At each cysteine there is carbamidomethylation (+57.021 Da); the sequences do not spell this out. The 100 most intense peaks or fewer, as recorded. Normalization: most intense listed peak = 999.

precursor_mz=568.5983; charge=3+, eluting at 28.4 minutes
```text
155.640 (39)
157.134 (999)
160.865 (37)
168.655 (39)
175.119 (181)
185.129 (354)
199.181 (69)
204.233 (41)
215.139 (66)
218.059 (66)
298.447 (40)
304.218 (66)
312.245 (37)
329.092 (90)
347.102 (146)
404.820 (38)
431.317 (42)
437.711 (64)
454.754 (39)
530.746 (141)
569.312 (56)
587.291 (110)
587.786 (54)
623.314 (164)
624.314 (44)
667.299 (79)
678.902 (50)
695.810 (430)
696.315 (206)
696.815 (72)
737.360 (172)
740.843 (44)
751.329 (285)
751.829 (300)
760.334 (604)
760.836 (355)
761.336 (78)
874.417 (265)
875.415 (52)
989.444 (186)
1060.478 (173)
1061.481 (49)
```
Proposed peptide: ALEGCLADHNGEYVR
Assignment confidence: 99%
Could also be: none
Mods: only the fixed ones
Formula: C71H110N22O25S
Precursor error: -0.1 ppm
Share of listed intensity explained: 88%
Bond coverage: 10 of 14
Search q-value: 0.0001
Peak assignments: 157.13 a2, 760.33 y13^2, 695.81 y12^2, 760.84 y13^2 13C, 185.13 b2, 751.83 y13-NH3^2, 751.33 y13-H2O^2, 874.42 y7, 696.32 y12^2 13C, 989.44 y8, 175.12 y1, 1060.48 y9, 737.36 y6, 623.31 y5, 347.10 int EGC, 530.75 y9^2, 587.29 y10^2, 329.09 int EGC-H2O, 667.30 y11^2, 761.34 y13^2 13C2, 696.82 y12^2 13C2, 218.06 int GC, 437.71 y7^2, 875.42 y7 13C, 1061.48 y9 13C, 624.31 y5 13C

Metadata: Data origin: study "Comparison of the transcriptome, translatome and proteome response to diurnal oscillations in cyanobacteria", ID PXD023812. Sample: Synechocystis sp. PCC 6803 substr. GT-I. The sample: strain: PCC 6803 substrain GT-I; material: cells; medium: BG-11; setting: turbidostat photobioreactor, artificial day-night light regime, 7% CO2. The sample was digested using trypsin. These are HCD spectra acquired on Q Exactive HF.